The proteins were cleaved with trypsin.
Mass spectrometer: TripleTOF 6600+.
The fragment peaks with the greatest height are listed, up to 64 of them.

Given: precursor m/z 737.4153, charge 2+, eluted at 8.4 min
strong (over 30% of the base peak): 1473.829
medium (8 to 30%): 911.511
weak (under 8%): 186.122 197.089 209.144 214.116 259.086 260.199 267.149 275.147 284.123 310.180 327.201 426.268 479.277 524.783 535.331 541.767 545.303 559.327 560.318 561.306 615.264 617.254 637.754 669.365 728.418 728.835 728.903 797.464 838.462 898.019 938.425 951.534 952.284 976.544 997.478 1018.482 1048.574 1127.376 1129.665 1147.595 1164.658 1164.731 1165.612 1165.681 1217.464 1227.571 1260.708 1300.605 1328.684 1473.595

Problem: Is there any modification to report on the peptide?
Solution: Nope.

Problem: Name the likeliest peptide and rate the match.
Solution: NVIVHNKPYVYK
Probability: 0.99

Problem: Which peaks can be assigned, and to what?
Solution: 186.122 [a2], 197.089 [b2-NH3], 214.116 [b2], 310.180 [y2], 327.201 [b3], 426.268 [b4], 479.277 [internal VHNK], 524.783 [y8++], 669.365 [y5], 728.418 [p-H2O++], 728.903 [p-NH3++], 797.464 [y6], 911.511 [y7], 1048.574 [y8], 1164.658 [b10], 1260.708 [y10], 1473.829 [p]

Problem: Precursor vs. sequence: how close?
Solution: The calculated m/z comes out at 737.4143, for an error of +1.4 ppm.

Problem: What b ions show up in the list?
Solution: b2, b3, b4 and b10.